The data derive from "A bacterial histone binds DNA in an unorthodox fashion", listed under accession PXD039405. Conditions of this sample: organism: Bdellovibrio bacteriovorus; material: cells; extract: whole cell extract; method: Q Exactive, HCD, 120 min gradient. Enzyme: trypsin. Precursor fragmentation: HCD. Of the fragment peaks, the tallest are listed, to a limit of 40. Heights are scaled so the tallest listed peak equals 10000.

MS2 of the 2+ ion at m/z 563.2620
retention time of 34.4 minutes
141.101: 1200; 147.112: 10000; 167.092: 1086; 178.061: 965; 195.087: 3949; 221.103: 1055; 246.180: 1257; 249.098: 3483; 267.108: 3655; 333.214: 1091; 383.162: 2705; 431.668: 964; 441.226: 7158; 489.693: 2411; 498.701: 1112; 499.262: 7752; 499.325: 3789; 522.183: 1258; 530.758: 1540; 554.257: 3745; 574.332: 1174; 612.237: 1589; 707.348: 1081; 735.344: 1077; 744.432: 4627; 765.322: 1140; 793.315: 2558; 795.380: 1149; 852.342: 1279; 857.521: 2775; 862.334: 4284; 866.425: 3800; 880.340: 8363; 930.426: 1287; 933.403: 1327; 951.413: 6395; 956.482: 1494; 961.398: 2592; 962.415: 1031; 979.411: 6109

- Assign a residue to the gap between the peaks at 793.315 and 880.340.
  Here the gap is 87.025, a match for serine (S) with its residue mass of 87.032.

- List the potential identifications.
  EDDRNYSVK 95%

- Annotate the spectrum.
  147.112 y1; 246.180 y2; 333.214 y3; 431.668 b7-H2O(2+); 441.226 y7(2+); 554.257 prec-H2O(2+); 612.237 b5-H2O; 793.315 b6; 852.342 a7; 862.334 b7-H2O; 880.340 b7; 951.413 a8; 961.398 b8-H2O; 979.411 b8

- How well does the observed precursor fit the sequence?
  m/z (calc) = 563.2622; error = -0.3 ppm.